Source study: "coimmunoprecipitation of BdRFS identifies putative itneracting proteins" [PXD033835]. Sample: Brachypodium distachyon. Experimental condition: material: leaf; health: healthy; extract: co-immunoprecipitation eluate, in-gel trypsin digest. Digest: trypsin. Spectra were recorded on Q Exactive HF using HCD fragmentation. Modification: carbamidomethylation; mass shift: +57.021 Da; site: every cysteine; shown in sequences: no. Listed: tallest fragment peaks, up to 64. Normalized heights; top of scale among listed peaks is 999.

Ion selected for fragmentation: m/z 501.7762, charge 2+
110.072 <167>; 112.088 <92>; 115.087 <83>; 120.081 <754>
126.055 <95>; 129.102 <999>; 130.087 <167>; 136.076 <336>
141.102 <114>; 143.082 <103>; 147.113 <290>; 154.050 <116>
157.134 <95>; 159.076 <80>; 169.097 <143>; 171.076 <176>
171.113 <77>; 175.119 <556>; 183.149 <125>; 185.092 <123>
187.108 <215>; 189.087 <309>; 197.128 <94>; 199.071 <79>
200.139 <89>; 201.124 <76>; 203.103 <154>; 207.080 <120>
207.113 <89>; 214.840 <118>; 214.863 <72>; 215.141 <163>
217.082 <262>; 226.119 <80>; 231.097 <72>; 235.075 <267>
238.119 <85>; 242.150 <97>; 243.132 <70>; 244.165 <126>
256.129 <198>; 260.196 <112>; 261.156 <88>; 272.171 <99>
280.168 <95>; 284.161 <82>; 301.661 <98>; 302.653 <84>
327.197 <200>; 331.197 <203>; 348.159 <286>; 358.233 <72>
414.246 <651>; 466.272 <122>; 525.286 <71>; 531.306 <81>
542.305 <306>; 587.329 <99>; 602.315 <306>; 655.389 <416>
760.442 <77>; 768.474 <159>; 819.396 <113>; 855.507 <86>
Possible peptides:
- M[+15.9949]SLLQPAAR (99%)
Modified residues: oxidation on M1; Elemental formula: C42H75N13O13S; Monoisotopic mass: 1001.5328 Da; Explained intensity: 28%; Protein match: T-complex protein 1 subunit delta (LOC100840540, I1HZW0); Location: 72-80; Observed mass: 1001.538 Da; Order taken from the database: P6-A8
Assigned peaks:
m/z 175.119: y(1) +R
m/z 414.246: y(4) +PAA
m/z 542.305: y(5) +Q
m/z 655.389: y(6) +L
m/z 768.474: y(7) +L
m/z 855.507: y(8) +S
m/z 235.075: b(2) +M[+15.9949]S
m/z 348.159: b(3) +L
m/z 171.076: b(2)-CH4SO
m/z 284.161: b(3)-CH4SO
m/z 207.080: a(2)
m/z 112.088: imm(R-NH3)